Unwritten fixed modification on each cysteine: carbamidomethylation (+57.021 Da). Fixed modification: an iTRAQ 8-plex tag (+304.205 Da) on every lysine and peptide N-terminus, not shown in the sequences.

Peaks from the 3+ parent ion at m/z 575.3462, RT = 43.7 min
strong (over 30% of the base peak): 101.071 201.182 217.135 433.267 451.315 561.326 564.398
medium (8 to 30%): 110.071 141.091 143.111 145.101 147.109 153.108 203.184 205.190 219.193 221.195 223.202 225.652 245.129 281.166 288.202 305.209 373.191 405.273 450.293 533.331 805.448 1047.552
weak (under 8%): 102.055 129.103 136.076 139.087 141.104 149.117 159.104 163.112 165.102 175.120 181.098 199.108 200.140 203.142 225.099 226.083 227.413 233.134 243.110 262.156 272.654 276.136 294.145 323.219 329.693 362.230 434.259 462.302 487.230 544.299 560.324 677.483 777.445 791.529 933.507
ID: QQPFQNLLK (99%)
Molecular formula: C65[13C]14H130N20[15N]2O20
Intensity explained: 45%
Cleavages seen: 7 of 8
Interpreted peaks:
- y1, 451.315
- y2, 564.398
- y3, 677.483
- y4, 791.529
- b1, 433.267
- b2, 561.326
- b4, 805.448
- b5, 933.507
- b6, 1047.552
- b2-17, 544.299
- a1, 405.273
- a2, 533.331
- PFQN internal, 487.230
- imm Q, 101.071
- tag ion, 305.209

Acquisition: Species: Capra hircus. Sample details: strain: Anhui white goat; material: ovary; itraq mix: prepubertal and pubertal ovaries. Digestion of the proteins employed trypsin. The instrument used was Q Exactive HF.